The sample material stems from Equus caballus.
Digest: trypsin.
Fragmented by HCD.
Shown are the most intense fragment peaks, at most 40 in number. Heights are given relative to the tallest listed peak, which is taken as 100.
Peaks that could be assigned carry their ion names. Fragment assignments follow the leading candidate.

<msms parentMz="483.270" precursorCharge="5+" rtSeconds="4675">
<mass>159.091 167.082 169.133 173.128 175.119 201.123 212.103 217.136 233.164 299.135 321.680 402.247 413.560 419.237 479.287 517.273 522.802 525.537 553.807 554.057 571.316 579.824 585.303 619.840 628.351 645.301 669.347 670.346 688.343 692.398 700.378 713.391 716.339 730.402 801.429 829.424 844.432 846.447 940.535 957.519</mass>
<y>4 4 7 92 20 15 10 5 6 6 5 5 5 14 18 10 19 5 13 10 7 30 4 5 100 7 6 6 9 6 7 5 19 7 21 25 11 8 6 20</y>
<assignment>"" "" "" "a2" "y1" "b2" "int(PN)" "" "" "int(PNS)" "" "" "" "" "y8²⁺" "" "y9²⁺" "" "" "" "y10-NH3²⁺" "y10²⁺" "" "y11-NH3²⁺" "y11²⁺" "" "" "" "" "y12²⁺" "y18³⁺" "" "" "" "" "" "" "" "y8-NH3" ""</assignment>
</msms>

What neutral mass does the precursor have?
2411.314 Da, obtained as 5 × (m/z − 1.00728).

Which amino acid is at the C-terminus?
Arginine, written R.

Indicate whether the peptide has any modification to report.
No, none to report.

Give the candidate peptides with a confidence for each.
SLLMERDALKPNSPLTARLMR
Probability: 99%
Could also be: -

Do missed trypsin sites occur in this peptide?
n = 2; after R6 and R18.

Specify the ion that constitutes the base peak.
The ion at m/z 628.351 is y11²⁺, corresponding to the last 11 residues (PNSPLTARLMR), charge 2+.

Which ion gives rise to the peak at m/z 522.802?
What appears at m/z 522.802 is y9²⁺, namely the last 9 residues (SPLTARLMR), charge 2+.

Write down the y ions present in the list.
y1, y8, y9, y10, y11, y12 and y18.